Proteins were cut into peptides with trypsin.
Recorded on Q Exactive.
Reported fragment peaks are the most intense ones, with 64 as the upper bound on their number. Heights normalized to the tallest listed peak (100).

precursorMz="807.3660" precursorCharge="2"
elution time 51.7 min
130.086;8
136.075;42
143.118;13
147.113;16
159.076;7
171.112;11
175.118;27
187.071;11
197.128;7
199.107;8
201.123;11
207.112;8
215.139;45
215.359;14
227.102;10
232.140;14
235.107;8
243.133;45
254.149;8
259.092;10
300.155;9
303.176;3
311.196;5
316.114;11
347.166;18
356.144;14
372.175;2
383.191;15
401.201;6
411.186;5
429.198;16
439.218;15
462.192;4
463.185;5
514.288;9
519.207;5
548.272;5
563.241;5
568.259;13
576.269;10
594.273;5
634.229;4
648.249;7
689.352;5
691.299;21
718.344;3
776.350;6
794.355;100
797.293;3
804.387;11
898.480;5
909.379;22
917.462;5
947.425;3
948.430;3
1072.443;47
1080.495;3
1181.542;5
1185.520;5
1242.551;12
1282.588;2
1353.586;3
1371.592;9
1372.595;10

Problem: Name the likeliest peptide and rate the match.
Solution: IEEGIYDPEEYEK
Chance of being right: 99%

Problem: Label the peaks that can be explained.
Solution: [(130.086, "y1-NH3"), (136.075, "Y immonium"), (143.118, "internal GI-CO"), (147.113, "y1"), (159.076, "internal EG-CO"), (171.112, "internal GI"), (187.071, "internal EG"), (199.107, "internal PE-CO"), (215.139, "a2"), (227.102, "internal PE"), (243.133, "b2"), (259.092, "internal EE"), (300.155, "internal EGI"), (316.114, "internal EEG"), (356.144, "internal PEE"), (372.175, "b3"), (401.201, "a4"), (411.186, "b4-H2O"), (429.198, "b4"), (439.218, "y3"), (519.207, "internal PEEY"), (568.259, "y4"), (648.249, "internal PEEYE"), (776.350, "y6-H2O"), (794.355, "y6"), (909.379, "y7"), (1072.443, "y8"), (1185.520, "y9"), (1242.551, "y10"), (1353.586, "y11-H2O"), (1371.592, "y11"), (1372.595, "y11 M+1")]